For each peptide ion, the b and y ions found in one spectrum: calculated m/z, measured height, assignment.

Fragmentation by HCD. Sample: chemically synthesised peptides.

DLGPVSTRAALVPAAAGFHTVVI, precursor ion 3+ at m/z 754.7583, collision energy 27
132.10	15	y(1)+
229.12	9	b(2)+
231.17	26	y(2)+
286.14	4	b(3)+
383.19	1	b(4)+
413.72	1	b(8)++
431.29	1	y(4)+
449.24	4	b(9)++
482.26	4	b(5)+
484.76	31	b(10)++
541.30	46	b(11)++
541.80	94	y(11)++
568.35	7	y(5)+
590.84	15	b(12)++
591.34	8	y(12)++
639.36	5	b(13)++
674.88	3	b(14)++
710.40	1	b(15)++
715.41	2	y(6)+
745.92	2	b(16)++
772.44	8	y(7)+
826.44	2	b(8)+
843.47	10	y(8)+
847.49	2	y(17)++
891.01	4	y(18)++
897.48	3	b(9)+
914.51	16	y(9)+
916.49	6	b(19)++
940.54	1	y(19)++
967.02	10	b(20)++
968.52	24	b(10)+
985.55	10	y(10)+
989.07	6	y(20)++
1016.55	22	b(21)++
1017.58	13	y(21)++
1066.09	25	b(22)++
1081.60	56	b(11)+
1082.60	100	y(11)+
1180.67	94	b(12)+
1181.67	24	y(12)+

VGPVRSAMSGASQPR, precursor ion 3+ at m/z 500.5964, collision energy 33
157.10	6	b(2)+
175.12	4	y(1)+
244.13	2	y(4)++
254.15	1	b(3)+
272.17	11	y(2)+
279.65	1	y(5)++
334.20	2	b(7)++
351.68	1	y(7)++
399.72	1	b(8)++
400.23	5	y(3)+
443.23	1	b(9)++
487.26	24	y(4)+
509.32	1	b(5)+
558.30	11	y(5)+
574.29	4	y(11)++
596.35	1	b(6)+
614.81	1	b(13)++
615.32	25	y(6)+
623.82	8	y(12)++
663.34	3	b(14)++
672.35	39	y(13)++
700.86	100	y(14)++
702.35	35	y(7)+
798.43	7	b(8)+
833.39	3	y(8)+
885.46	1	b(9)+
904.43	2	y(9)+
942.48	2	b(10)+
991.46	3	y(10)+

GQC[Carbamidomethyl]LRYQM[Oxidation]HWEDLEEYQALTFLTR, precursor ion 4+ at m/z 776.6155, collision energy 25
175.12	4	y(1)+
186.09	1	b(2)+
276.17	10	y(2)+
319.19	3	y(5)++
375.73	4	y(6)++
389.25	15	y(3)+
475.28	4	y(8)++
536.32	36	y(4)+
556.81	2	y(9)++
621.60	3	b(14)+++
637.37	71	y(5)+
664.62	7	b(15)+++
688.80	2	b(10)++
718.97	5	b(16)+++
750.45	47	y(6)+
753.32	3	b(11)++
761.66	6	b(17)+++
785.34	15	b(18)+++
810.84	9	b(12)++
821.49	52	y(7)+
856.71	8	b(20)+++
867.38	15	b(13)++
931.90	31	b(14)++
949.55	15	y(8)+
996.42	100	b(15)++
1077.95	23	b(16)++
1112.61	2	y(9)+
1141.98	13	b(17)++
1177.50	17	b(18)++